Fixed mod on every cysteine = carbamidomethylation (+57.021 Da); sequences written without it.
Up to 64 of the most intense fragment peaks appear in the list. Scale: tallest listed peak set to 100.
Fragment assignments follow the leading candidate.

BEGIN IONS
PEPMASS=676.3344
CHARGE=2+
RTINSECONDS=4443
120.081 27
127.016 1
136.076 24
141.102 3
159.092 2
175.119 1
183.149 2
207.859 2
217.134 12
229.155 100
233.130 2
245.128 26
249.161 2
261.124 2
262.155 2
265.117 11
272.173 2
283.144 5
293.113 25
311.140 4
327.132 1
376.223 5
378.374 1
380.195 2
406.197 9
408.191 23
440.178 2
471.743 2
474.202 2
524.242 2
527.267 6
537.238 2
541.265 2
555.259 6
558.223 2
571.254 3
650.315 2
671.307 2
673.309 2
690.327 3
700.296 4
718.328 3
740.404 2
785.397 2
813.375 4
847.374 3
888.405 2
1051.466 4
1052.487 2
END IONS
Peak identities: y2 +PL 229.155 | y3 +F 376.223 | b2 +YE 293.113 | b3 +L 406.197 | b6 +YPF 813.375 | a2 265.117 | internal PF-CO 217.134 | internal YP-CO 233.130 | internal PF 245.128 | internal YP 261.124 | internal FY-CO 283.144 | internal FY 311.140 | internal YPF 408.191 | internal PFYF 555.259 | internal YPFY 571.254 | imm(F) 120.081 | imm(Y) 136.076
Candidate sequences:
* YELYPFYFPL: high
Mass error: +0.5 ppm | Matched intensity: 81% | Cleavages seen: 5 of 9 | Measured neutral mass: 1350.654 Da

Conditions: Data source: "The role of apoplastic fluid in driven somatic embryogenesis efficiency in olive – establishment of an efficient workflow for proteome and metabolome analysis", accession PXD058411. The analysed material came from Olea europaea subsp. europaea. Recorded for this sample: strain: cultivar Galega vulgar, embryogenic line; material: conditioned culture medium (secretome). Digest: trypsin. For these measurements the instrument was Orbitrap Exploris 240.